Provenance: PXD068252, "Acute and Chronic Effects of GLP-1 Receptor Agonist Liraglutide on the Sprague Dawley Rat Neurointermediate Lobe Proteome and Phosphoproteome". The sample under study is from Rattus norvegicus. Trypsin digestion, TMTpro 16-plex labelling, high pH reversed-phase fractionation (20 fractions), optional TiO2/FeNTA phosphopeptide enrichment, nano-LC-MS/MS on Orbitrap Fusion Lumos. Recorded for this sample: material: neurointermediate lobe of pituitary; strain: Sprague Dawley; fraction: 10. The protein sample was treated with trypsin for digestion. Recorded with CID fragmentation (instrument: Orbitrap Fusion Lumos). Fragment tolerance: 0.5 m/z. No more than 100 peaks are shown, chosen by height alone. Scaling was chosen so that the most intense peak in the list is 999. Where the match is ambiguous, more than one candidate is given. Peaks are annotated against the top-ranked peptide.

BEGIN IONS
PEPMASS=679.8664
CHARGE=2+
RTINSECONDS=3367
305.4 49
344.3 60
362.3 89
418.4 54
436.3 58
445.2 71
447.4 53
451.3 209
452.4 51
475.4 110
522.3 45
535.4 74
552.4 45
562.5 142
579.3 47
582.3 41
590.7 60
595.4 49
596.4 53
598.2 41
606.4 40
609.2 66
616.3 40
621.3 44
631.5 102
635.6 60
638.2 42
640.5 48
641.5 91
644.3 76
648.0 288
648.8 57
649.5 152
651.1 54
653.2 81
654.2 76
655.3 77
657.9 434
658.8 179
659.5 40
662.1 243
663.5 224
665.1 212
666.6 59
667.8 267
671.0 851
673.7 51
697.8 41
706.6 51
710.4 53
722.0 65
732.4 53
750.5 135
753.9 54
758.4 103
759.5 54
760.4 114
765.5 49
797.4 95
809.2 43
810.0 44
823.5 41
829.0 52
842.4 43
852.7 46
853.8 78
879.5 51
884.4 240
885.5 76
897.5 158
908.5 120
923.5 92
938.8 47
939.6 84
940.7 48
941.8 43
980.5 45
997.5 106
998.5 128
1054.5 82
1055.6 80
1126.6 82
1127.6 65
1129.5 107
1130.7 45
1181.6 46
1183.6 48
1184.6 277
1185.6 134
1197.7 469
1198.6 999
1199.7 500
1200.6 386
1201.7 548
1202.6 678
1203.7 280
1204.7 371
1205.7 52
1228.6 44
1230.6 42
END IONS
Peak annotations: 344.3 (y3-NH3); 362.3 (b1); 445.2 (y4-NH3); 447.4 (a2); 475.4 (b2); 562.5 (b3); 631.5 (b4-H2O); 649.5 (b4); 671.0 (prec-H2O++); 710.4 (y6); 732.4 (b5-H2O); 750.5 (b5); 797.4 (y7); 879.5 (b6-H2O); 884.4 (y8); 885.5 (y8 iso1); 897.5 (b6); 997.5 (y9); 998.5 (b7); 1184.6 (b9); 1185.6 (b9 iso1)
First choice: [TMTpro]-GLSSTFTGER, 99%
Mods: a TMTpro tag on the N-terminus; Monoisotopic mass: 1357.7162 Da; Share of listed intensity explained: 24%; Residues whose order the peaks leave open: G8-E9